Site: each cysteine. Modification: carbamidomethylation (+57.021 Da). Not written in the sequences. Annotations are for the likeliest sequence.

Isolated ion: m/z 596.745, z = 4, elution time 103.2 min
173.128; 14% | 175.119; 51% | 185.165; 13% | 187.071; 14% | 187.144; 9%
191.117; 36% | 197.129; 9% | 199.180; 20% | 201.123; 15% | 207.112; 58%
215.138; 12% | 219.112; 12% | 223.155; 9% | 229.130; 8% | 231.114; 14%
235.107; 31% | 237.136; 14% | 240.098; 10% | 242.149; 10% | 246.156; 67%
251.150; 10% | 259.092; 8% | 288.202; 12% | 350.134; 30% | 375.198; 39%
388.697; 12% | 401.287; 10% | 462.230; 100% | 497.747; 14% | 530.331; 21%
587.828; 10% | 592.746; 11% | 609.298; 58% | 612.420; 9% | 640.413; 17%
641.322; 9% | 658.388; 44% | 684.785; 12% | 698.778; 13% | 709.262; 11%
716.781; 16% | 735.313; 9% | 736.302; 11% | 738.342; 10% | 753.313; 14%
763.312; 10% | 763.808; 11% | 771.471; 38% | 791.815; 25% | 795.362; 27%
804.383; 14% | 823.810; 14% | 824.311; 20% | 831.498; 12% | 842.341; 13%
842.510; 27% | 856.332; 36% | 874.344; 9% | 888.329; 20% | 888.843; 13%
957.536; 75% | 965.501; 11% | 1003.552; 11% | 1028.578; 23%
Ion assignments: y1 175.12, y2 246.16, y3 375.20, y4 462.23, y5 609.30, y6 738.34, y7 795.36, b2 219.11, b5 641.32, b6 804.38, b10^2+ 592.75, b14^2+ 823.81, b15^2+ 888.33, y2-NH3 229.13, a2 191.12, b14^2+ M+1 824.31
Candidates, best first:
#1 AFVHWYVGEGM(ox)EEGEFSEAR + a calcium ion in place of two protons (+37.947 Da) (site open)	90%
Measured neutral mass: 2382.951 Da

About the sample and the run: The sample analysed here came from Mus musculus. Conditions of this sample: material: whole brain; genotype: wild type (Grb2 fl/fl control). Enzyme used for proteolysis: trypsin. The fragmentation method was HCD, and the measurements were made on Q Exactive Plus.